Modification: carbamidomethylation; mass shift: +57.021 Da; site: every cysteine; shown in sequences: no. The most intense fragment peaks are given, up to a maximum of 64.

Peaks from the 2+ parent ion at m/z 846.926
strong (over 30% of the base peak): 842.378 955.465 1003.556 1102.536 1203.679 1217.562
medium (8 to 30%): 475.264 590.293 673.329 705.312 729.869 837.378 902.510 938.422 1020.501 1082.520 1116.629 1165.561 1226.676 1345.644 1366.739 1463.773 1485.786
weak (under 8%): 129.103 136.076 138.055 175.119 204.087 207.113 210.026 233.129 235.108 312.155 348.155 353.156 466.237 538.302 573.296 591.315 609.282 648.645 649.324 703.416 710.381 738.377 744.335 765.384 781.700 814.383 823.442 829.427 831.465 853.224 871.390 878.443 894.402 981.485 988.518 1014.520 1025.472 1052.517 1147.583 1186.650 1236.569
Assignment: YALKDFLHDDNSVR
Certainty: 99%
Modified residues: none
Monoisotopic mass: 1691.8267 Da
Cleavages seen: 11 of 13
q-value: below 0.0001
Protein match: Proteasome subunit beta (BN1205_080090, V4YZ75)
Neutral mass: 1691.837 Da
Fragment annotation:
136.076,immonium Y
175.119,y1+
207.113,a2+
235.108,b2+
475.264,y4+
573.296,b5-H2O+
590.293,y5+
591.315,b5+
609.282,y10++
673.329,y11++
705.312,y6+
729.869,y12++
738.377,b6+
765.384,y13++
842.378,y7+
938.422,y8-NH3+
955.465,y8+
988.518,b8+
1102.536,y9+
1217.562,y10+
1345.644,y11+

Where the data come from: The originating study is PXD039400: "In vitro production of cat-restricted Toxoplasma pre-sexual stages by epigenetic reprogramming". Organisms in this study: Homo sapiens and Toxoplasma gondii RH. Sample conditions: strain: RH AP2XII-1 mAID / AP2XI-2 mAID; material: infected human foreskin fibroblast cells; genotype: AP2XII-1 and AP2XI-2 conditional double knockdown (auxin-inducible degron); treatment: indole-3-acetic acid (AP2 depletion); time: 48 h; medium: DMEM with 10% fetal bovine serum. Proteolysis: trypsin. Spectra from Q Exactive HF.